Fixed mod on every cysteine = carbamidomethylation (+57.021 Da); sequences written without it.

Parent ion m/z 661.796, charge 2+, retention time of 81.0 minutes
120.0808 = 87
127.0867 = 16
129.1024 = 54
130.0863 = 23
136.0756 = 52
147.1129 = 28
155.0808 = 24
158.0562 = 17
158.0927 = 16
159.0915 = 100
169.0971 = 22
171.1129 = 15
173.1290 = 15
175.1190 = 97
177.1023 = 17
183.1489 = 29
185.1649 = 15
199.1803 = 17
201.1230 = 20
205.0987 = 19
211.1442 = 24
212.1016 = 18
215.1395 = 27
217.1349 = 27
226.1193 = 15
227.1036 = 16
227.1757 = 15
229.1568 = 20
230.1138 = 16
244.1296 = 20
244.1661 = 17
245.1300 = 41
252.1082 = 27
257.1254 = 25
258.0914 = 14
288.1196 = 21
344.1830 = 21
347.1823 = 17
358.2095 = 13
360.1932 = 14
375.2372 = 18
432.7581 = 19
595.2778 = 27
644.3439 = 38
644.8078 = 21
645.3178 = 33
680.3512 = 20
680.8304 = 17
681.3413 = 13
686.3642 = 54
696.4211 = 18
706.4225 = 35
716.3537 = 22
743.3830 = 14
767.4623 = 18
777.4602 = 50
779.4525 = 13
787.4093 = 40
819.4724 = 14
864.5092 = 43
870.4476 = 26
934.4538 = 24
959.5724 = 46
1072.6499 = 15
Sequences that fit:
* DSWM[+15.9949]TPWLDR (prob. 0.90)
Formula: C59H83N15O18S
Share of listed intensity explained: 22%
Order taken from the database: D1-W3, P6-D9
Interpreted peaks: 175.1190: y1 | 686.3642: y5 | 787.4093: y6 | 934.4538: y7 | 158.0927: y1-NH3 | 870.4476: y7-CH4SO | 595.2778: y9-H2O²⁺ | 159.0915: Imm-W

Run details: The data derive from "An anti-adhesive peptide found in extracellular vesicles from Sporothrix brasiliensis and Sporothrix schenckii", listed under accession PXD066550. Species sampled: Sporothrix sp. The peptides result from digestion with trypsin. Data were collected with HCD fragmentation on Orbitrap Exploris 480.